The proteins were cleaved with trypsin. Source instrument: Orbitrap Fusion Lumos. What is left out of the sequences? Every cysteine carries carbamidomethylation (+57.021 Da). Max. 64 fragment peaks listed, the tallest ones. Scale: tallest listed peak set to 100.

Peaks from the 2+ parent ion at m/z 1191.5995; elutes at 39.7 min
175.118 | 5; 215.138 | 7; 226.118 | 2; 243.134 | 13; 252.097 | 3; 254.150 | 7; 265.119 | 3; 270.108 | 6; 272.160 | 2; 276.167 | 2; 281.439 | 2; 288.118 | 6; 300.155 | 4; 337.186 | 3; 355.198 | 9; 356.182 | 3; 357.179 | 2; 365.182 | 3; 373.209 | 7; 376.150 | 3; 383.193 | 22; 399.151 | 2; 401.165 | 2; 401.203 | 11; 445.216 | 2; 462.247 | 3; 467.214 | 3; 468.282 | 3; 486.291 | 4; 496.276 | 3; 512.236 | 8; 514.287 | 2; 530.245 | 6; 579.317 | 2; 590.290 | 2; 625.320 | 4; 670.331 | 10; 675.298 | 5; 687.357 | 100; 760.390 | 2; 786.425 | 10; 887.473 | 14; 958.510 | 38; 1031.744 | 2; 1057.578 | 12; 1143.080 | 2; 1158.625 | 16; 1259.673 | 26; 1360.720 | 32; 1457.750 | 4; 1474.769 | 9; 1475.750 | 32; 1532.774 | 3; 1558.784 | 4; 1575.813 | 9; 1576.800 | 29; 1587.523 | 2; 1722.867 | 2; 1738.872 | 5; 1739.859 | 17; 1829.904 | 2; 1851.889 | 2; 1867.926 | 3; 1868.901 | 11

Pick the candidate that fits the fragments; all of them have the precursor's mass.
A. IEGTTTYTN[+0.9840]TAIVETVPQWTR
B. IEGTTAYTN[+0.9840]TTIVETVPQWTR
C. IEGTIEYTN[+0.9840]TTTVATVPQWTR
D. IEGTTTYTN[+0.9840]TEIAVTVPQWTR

Option C. Compare the matched b and y ions: 9 for A, 9 for B, 19 for C and 10 for D.

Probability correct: 90%
Other contenders: IEGTIEYTNTTTVATVPQWTR with an M+1 precursor [5%]
Fragment annotation (first sequence): y1 (175.118), a2 (215.138), PQ internal (226.118), b2 (243.134), YT internal (265.119), EGT-H2O internal (270.108), a3 (272.160), y2 (276.167), EGT internal (288.118), b3 (300.155), a4 (373.209), b4-H2O (383.193), b4 (401.203), y3-NH3 (445.216), y3 (462.247), a5 (486.291), b5-H2O (496.276), b5 (514.287), b6-H2O (625.320), y5-NH3 (670.331), y5 (687.357), y6 (786.425), y7 (887.473), y8 (958.510), y9 (1057.578), y10 (1158.625), y11 (1259.673), y12 (1360.720), y13-H2O (1457.750), y13 (1475.750), y14-H2O (1558.784), y14 (1576.800), y15 (1739.859), y16-NH3 (1851.889), y16 (1868.901)